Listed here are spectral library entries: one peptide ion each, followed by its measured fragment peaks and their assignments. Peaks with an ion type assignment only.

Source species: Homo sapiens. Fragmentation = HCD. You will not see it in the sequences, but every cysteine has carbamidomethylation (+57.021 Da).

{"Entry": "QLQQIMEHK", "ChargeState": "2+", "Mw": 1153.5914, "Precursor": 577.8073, "data": [[110.0722, 19, "imm H"], [129.1030, 8, "y1-18"], [147.1136, 14, "y1"], [214.1560, 46, "a2"], [224.1403, 19, "b2-18"], [225.1243, 18, "b2-17"], [242.1509, 22, "b2"], [257.1255, 9, "int. QQ"], [266.1624, 17, "y2-18"], [284.1730, 44, "y2"], [352.1997, 9, "b3-18"], [353.1832, 43, "b3-17"], [370.2102, 21, "b3"], [395.2058, 13, "y3-18"], [413.2163, 16, "y3"], [448.2284, 10, "y7-18^2"], [448.7230, 17, "y7-17^2"], [480.2592, 8, "b4-18"], [481.2431, 22, "b4-17"], [504.7526, 8, "b8^2"], [544.2575, 51, "y4"], [568.8006, 87, "p-18^2"], [569.2983, 100, "p-17^2"], [593.3466, 8, "b5-18"], [657.3421, 36, "y5"], [768.3760, 26, "y6-17"], [785.4006, 31, "y6"], [853.4280, 18, "b7-18"], [895.4495, 11, "y7-18"], [896.4368, 30, "y7-17"], [913.4602, 37, "y7"]]}
Conf.: secure

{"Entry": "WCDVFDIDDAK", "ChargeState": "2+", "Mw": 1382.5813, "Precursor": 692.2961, "data": [[120.0808, 20, "imm F"], [129.1020, 16, "y1-18"], [130.0863, 10, "y1-17"], [147.1126, 21, "y1"], [159.0916, 100, "imm W"], [201.1225, 13, "y2-17"], [218.1492, 25, "y2"], [302.0954, 13, "int. DDA"], [319.1219, 15, "a2"], [333.1768, 11, "y3"], [347.1166, 11, "b2"], [448.2007, 17, "y4"], [462.1462, 15, "b3"], [561.2892, 19, "y5"], [676.3107, 24, "y6"], [823.3821, 41, "y7"], [922.4591, 14, "y8"], [1037.4774, 49, "y9"], [1197.5088, 27, "y10"]]}
Conf.: secure

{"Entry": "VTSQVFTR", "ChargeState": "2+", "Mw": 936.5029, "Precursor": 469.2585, "data": [[120.0812, 19, "imm F"], [173.1288, 36, "a2"], [175.1193, 16, "y1"], [183.1128, 10, "b2-18"], [201.1237, 22, "b2"], [216.0985, 17, "int. SQ"], [259.1399, 3, "y2-17"], [270.1454, 3, "b3-18"], [276.1658, 3, "y2"], [406.2083, 4, "y3-17"], [423.2356, 29, "y3"], [522.3046, 30, "y4"], [633.3360, 9, "y5-17"], [650.3618, 20, "y5"], [737.3953, 100, "y6"], [820.4384, 3, "y7-18"], [838.4398, 35, "y7"]]}
Conf.: secure

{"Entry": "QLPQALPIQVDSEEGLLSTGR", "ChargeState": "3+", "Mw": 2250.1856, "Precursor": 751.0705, "data": [[183.1493, 16, "int. LP-28"], [201.1237, 15, "int. LS"], [211.1444, 12, "int. LP"], [214.1550, 16, "a2"], [226.1188, 22, "int. PQ"], [232.1407, 17, "y2"], [242.1503, 20, "b2"], [297.1565, 39, "int. PQA"], [333.1894, 27, "y3"], [339.2034, 51, "b3"], [410.2396, 40, "int. LPQA"], [420.2209, 93, "y4"], [438.2715, 12, "int. PIQV"], [450.2351, 10, "b4-17"], [521.2724, 24, "b5-17"], [533.3055, 58, "y5"], [538.2999, 28, "b5"], [553.2984, 25, "int. PIQVD"], [620.3760, 10, "int. PQALPI"], [623.3862, 14, "a6"], [633.3725, 20, "b6-18"], [646.3892, 16, "y6"], [651.3843, 100, "b6"], [703.4110, 86, "y7"], [748.4346, 21, "b7"], [832.4551, 45, "y8"], [861.5243, 11, "b8"], [961.4995, 26, "y9"], [1048.5308, 46, "y10"], [1163.5570, 48, "y11"], [1262.6217, 34, "y12"]]}
Conf.: secure